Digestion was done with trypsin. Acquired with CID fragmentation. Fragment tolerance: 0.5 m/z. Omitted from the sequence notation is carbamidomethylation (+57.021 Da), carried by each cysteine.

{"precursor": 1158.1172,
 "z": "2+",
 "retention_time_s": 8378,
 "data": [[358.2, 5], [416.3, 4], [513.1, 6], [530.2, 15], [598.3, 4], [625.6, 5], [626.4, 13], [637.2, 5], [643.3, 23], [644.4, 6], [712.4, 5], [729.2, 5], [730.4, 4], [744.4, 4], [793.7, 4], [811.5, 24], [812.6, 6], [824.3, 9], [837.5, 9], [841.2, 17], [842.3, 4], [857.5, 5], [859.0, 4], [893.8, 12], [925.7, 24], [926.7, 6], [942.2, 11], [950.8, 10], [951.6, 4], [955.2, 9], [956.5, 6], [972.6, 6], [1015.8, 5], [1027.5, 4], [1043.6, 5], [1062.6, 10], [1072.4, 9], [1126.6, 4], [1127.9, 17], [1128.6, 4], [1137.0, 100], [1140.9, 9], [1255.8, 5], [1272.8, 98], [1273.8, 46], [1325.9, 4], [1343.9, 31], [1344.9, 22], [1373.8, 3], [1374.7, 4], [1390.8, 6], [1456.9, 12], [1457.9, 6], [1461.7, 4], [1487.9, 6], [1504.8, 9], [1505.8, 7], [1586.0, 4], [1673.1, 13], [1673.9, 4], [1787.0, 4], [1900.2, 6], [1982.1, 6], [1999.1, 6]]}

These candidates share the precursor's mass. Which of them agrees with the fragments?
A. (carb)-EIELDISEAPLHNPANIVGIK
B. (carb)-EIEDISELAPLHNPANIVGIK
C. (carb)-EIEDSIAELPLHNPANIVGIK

B; (carb)-EIEDISELAPLHNPANIVGIK. The b and y ions that match come to 21 for A, 28 for B and 23 for C.

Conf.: 85%
Assigned peaks: y4 = 416.3, y8 = 811.5, y9 = 925.7, y10 = 1062.6, y12 = 1272.8, y13 = 1343.9, y14 = 1456.9, y14++ = 729.2, y15 = 1586.0, y16 = 1673.1, y19++ = 1015.8, y20++ = 1072.4, b4 = 530.2, b5 = 643.3, b6 = 730.4, b8 = 972.6, b9 = 1043.6, b12 = 1390.8, b13 = 1504.8, b16 = 1787.0, b17 = 1900.2, b18 = 1999.1, y6-NH3 = 626.4, y12-NH3 = 1255.8, y13-H2O = 1325.9, b6-H2O = 712.4, b13-NH3 = 1487.9, b18-NH3 = 1982.1, y17++ or b16++ = 893.8, y18-H2O++ or b17-NH3++ = 942.2, b17++ or y18++ = 950.8, b5 iso1 = 644.4, y8 iso1 = 812.6, y9 iso1 = 926.7, y12 iso1 = 1273.8, y13 iso1 = 1344.9, y14 iso1 = 1457.9, b13 iso1 = 1505.8, y16 iso1 = 1673.9